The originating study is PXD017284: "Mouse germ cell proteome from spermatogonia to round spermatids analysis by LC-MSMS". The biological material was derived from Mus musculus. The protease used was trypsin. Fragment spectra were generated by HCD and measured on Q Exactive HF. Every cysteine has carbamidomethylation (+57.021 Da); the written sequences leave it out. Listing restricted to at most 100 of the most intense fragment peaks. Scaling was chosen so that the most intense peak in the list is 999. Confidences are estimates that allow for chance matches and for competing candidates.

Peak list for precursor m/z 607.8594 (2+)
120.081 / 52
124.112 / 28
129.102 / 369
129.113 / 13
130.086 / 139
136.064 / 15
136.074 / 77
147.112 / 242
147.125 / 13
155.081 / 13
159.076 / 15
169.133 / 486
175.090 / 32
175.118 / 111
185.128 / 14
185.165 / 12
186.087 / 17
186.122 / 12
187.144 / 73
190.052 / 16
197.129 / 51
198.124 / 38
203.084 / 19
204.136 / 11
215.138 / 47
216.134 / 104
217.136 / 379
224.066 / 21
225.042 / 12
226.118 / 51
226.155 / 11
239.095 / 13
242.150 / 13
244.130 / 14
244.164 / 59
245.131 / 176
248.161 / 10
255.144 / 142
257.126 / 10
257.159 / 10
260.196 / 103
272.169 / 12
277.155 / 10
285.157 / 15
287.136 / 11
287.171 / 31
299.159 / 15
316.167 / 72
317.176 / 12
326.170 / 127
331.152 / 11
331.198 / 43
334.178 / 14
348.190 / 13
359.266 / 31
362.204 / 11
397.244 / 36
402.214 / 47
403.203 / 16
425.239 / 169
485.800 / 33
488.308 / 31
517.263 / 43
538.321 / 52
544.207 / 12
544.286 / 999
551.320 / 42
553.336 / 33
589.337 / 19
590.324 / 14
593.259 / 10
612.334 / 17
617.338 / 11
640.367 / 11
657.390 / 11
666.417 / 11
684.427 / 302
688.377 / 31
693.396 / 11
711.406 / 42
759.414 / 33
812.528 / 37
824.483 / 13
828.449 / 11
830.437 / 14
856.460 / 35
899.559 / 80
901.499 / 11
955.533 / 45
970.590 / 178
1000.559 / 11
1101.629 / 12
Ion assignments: 147.112: y1, 260.196: y2, 359.266: y3, 488.308: y4, 684.427: y6, 812.528: y7, 899.559: y8, 970.590: y9, 485.800: y9(2+), 1101.629: y10, 551.320: y10(2+), 245.131: b2, 316.167: b3, 403.203: b4, 856.460: b8, 955.533: b9, 129.102: y1-H2O, 130.086: y1-NH3, 666.417: y6-H2O, 217.136: a2, 287.171: ASK internal, 326.170: PVE internal, 425.239: PVEV internal, 538.321: PVEVI internal
Shortlist:
1. LMASKPVEVIK: 99%
PTMs: none | Elemental formula: C55H99N13O15S | Calculated monoisotopic mass: 1213.7104 Da | Error: -5.1 ppm | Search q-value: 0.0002 | Protein: Integrator complex subunit 4 (Ints4, Q8CIM8) | Neutral mass: 1213.704 Da | Order not fixed by the main ion series: P6-V7